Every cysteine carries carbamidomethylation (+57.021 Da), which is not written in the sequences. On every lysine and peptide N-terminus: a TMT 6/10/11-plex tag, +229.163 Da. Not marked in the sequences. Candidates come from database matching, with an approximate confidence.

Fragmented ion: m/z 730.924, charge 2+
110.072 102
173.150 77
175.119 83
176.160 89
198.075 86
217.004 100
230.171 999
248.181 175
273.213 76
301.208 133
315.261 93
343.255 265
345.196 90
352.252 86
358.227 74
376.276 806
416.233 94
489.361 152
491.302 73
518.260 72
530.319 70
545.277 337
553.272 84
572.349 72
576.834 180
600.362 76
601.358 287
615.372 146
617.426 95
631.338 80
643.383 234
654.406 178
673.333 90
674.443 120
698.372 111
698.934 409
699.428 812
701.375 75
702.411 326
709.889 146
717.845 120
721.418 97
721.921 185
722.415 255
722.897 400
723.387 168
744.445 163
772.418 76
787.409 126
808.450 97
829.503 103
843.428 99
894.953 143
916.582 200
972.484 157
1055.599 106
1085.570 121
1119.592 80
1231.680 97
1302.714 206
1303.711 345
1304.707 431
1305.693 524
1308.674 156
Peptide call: AEDLEGQIK 99%
Elemental formula: C58[13C]8H111N13[15N]2O21; Share of listed intensity explained: 31%; Bonds covered: 6 of 8; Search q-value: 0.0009; Protein: Early endosome antigen 1 (Eea1, A0A8I6AIN6); Taxon: Rattus norvegicus; Neutral mass: 1459.833 Da
Annotated peaks:
376.276	y1
489.361	y2
617.426	y3
674.443	y4
916.582	y6
301.208	b1
545.277	b3
787.409	b5
972.484	b7
1085.570	b8
273.213	a1
721.921	parent-H2O++
722.415	parent-NH3++
230.171	cleaved tag

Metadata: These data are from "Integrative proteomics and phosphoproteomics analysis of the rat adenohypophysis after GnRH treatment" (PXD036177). Origin (species): Rattus norvegicus. Recorded for this sample: material: adenohypophysis; multiplexed conditions: negative control and GnRH (gonadorelin) treated. Peptides were produced with trypsin as the protease. Recorded with HCD fragmentation (instrument: Q Exactive HF).